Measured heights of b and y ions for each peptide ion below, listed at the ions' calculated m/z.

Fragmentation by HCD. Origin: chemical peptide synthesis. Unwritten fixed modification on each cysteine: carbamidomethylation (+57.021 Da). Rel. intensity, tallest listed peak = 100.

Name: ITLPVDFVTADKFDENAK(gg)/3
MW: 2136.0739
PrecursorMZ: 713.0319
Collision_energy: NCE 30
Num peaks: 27
215.139 61 b2
261.156 68 y1
328.223 2 b3
332.193 32 y2
446.236 12 y3
575.278 6 y4
576.270 3 y9++
626.794 2 y10++
639.371 1 b6
676.328 2 y11++
690.305 7 y5
749.862 3 y12++
807.376 12 y13++
837.374 7 y6
856.910 6 y14++
905.436 100 y15++
938.970 2 b17++
961.978 31 y16++
965.469 7 y7
1012.502 6 y17++
1080.496 8 y8
1151.533 9 y9
1252.580 24 y10
1351.649 7 y11
1498.717 3 y12
1613.744 4 y13
1712.813 1 y14

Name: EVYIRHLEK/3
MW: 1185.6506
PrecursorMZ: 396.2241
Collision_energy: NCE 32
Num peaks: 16
147.113 76 y1
229.118 6 b2
263.653 5 y4++
276.155 32 y2
341.703 36 y5++
389.239 27 y3
398.245 63 y6++
456.259 4 b7++
479.777 100 y7++
520.780 12 b8++
526.298 14 y4
529.311 8 y8++
682.399 19 y5
795.484 9 y6
911.510 2 b7
958.547 2 y7

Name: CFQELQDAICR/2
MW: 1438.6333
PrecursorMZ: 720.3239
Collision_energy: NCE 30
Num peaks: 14
175.119 25 y1
308.106 57 b2
335.150 38 y2
436.165 51 b3
448.234 21 y3
519.271 48 y4
565.208 35 b4
634.298 60 y5
678.292 11 b5
762.356 97 y6
875.440 96 y7
1004.483 100 y8
1132.542 92 y9
1279.610 8 y10

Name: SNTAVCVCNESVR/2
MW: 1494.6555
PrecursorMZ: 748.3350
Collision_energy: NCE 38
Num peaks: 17
175.119 23 y1
202.082 43 b2
274.187 5 y2
303.130 30 b3
361.219 19 y3
374.167 13 b4
473.235 5 b5
490.262 6 y4
512.221 1 y8++
604.305 11 y5
764.336 42 y6
863.404 31 y7
1006.408 6 b9
1023.435 100 y8
1122.503 50 y9
1193.540 21 y10
1294.588 6 y11

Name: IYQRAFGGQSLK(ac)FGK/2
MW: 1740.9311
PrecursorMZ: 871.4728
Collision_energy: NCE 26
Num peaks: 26
147.113 17 y1
204.134 62 y2
351.203 90 y3
521.308 52 y4
554.780 5 b10++
561.314 21 b4
632.352 7 b5
634.392 9 y5
696.375 38 b12++
721.424 26 y6
733.399 25 y13++
769.909 17 b13++
779.420 24 b6
814.931 16 y14++
836.441 8 b7
849.483 7 y7
906.504 7 y8
963.526 21 y9
1021.521 35 b9
1108.553 15 b10
1110.594 19 y10
1181.631 8 y11
1221.637 65 b11
1391.743 100 b12
1538.811 40 b13
1595.833 21 b14

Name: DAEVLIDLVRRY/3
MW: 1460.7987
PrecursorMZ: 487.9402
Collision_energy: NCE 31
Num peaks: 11
182.081 3 y1
187.071 29 b2
316.114 18 b3
353.722 20 y5++
411.235 7 y6++
415.182 1 b4
467.777 27 y7++
524.319 72 y8++
573.853 89 y9++
638.375 100 y10++
673.893 3 y11++

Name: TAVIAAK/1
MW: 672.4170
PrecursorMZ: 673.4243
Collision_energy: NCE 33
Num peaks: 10
147.113 29 y1
173.092 35 b2
218.150 25 y2
272.160 100 b3
289.187 65 y3
385.245 28 b4
402.271 44 y4
456.282 25 b5
501.340 11 y5
527.319 8 b6

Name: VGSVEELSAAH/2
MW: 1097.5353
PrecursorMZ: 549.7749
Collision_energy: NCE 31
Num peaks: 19
156.077 82 y1
157.097 29 b2
227.114 26 y2
244.129 36 b3
298.151 16 y3
343.198 7 b4
378.680 2 y7++
385.183 37 y4
428.214 4 y8++
471.730 3 y9++
472.240 7 b5
498.267 35 y5
500.241 2 y10++
601.283 4 b6
627.310 48 y6
756.352 100 y7
855.421 21 y8
942.453 20 y9
999.474 42 y10

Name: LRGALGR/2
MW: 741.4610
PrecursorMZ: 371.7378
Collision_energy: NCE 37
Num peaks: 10
175.119 85 y1
232.140 8 y2
270.192 11 b2
315.196 11 y6++
398.251 27 b4
416.262 9 y4
473.283 100 y5
511.335 8 b5
568.357 9 b6
629.384 6 y6

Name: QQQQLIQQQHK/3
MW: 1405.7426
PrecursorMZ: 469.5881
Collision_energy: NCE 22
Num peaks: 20
147.113 6 y1
257.124 20 b2
270.648 5 y4++
284.172 4 y2
334.677 28 y5++
385.183 7 b3
391.219 52 y6++
412.230 5 y3
447.761 65 y7++
511.791 67 y8++
513.242 16 b4
540.289 16 y4
575.820 100 y9++
626.326 27 b5
630.826 6 b10++
639.849 10 y10++
668.347 58 y5
739.410 4 b6
781.432 13 y6
894.516 3 y7

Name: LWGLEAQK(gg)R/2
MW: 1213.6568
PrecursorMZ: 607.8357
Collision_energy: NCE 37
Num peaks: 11
175.119 12 y1
300.171 9 b2
357.192 9 b3
417.257 4 y2
545.315 7 y3
599.319 3 b5
616.353 25 y4
745.395 29 y5
858.479 14 y6
915.501 100 y7
1101.580 8 y8

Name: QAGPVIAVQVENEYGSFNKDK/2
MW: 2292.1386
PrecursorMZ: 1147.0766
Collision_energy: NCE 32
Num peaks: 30
147.113 8 y1
200.103 25 b2
257.124 18 b3
262.140 18 y2
354.177 6 b4
390.235 16 y3
453.246 37 b5
504.278 35 y4
566.330 27 b6
637.367 20 b7
651.346 22 y5
736.435 14 b8
738.378 27 y6
795.400 59 y7
828.897 8 y14++
920.957 10 y16++
958.463 57 y8
963.562 4 b10
1019.018 14 y18++
1047.529 22 y19++
1083.047 8 y20++
1087.505 18 y9
1201.548 47 y10
1330.591 61 y11
1429.659 57 y12
1557.718 59 y13
1656.786 59 y14
1727.823 100 y15
1840.908 27 y16
1903.918 4 b18